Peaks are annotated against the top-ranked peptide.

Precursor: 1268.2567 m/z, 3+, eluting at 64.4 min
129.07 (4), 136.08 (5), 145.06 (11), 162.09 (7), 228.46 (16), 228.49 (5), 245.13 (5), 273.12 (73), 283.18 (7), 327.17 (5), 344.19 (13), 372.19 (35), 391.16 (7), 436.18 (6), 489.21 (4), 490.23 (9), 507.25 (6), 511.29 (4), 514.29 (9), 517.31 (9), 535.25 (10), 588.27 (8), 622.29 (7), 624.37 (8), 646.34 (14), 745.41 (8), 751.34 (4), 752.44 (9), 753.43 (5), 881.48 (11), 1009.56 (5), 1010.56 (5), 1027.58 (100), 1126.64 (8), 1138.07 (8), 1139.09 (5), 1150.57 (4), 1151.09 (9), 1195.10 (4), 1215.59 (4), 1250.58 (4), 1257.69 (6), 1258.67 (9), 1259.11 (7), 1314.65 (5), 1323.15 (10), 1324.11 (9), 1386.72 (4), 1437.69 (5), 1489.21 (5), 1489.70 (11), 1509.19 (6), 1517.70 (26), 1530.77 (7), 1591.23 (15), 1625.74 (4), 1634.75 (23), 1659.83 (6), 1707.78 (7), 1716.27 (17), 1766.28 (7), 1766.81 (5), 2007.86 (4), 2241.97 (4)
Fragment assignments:
ion	m/z
y4	517.31
y5 +E	646.34
y6 +V	745.41
y9 +PGK	1027.58
y9(2+)	514.29
y10 +V	1126.64
y11 +M	1257.69
y12 +E	1386.72
y14 +GS	1530.77
y15 +E	1659.83
y21(2+)	1138.07
y25(2+)	1323.15
y27(2+) +ND	1437.69
y28(2+) +C	1489.21
y29(2+) +G	1517.70
y30(2+) +F	1591.23
y31(2+) +S	1634.75
y32(2+) +Y	1716.27
b2 +SG	145.06
b3 +Q	273.12
b4 +V	372.19
b5 +Y	535.25
b6 +S	622.29
y9-H2O	1009.56
y9-NH3	1010.56
y25-NH3(2+)	1314.65
y29-NH3(2+)	1509.19
y31-H2O(2+)	1625.74
y32-NH3(2+)	1707.78
b7-H2O	751.34
a3	245.13
a4	344.19
a5	507.25
GA internal	129.07
PGK internal	283.18
PGKVE internal	511.29
PGKVEL internal	624.37
imm. Y	136.08
y28(2+) iso1	1489.70
Best hit: SGQVYSFGCNDEGALGRDTSVEGSEMVPGKVELQEK
Probability: 99%
Formula: C159H252N44O60S2
Theoretical neutral mass: 3801.7462 Da
Error: +0.5 ppm
Order taken from the database: S1-G2, N10-D11, E12-L15, G16-V21, G23-S24, P28-K30, L33-K36

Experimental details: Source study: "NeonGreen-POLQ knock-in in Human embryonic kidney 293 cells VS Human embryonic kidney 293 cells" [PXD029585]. Material from Homo sapiens was analysed. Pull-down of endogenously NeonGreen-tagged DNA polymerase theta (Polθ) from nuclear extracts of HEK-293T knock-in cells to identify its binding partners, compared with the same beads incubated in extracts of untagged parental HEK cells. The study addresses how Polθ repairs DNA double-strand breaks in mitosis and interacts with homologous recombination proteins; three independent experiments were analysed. Experimental condition: strain: HEK-293T; material: nuclear extract; extract: mNeonGreen-Trap immunoprecipitation. Proteins were digested with trypsin. Note that the data were acquired on Orbitrap Exploris 480 with HCD fragmentation.